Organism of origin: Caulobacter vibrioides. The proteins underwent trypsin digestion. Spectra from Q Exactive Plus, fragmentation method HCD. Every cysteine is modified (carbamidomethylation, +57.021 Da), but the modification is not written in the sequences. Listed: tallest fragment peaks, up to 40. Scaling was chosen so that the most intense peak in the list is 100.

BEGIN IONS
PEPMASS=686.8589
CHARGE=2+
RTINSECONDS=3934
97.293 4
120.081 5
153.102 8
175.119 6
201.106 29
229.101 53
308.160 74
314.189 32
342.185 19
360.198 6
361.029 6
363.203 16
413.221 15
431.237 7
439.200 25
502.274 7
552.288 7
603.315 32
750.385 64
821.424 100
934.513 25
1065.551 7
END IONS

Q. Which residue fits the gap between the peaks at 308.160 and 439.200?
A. gap=131.040; residue=methionine (M); residue mass=131.040

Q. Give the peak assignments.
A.
  821.424 y9
  308.160 b3
  750.385 y8
  229.101 int PM
  603.315 y7
  201.106 int PM-28
  439.200 b4
  934.513 y10
  342.185 int PMI
  413.221 int PMIA
  502.274 y6
  552.288 b5
  431.237 y5
  1065.551 y11
  175.119 y1
  360.198 y4
  120.081 imm. F

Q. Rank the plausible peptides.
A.
- (-17.03)-QVPMIAFTAAGGAR | 0.99

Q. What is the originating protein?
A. Acetyl-coenzyme A carboxylase carboxyl transferase subunit beta (accD, B8H660), residues 174 to 187.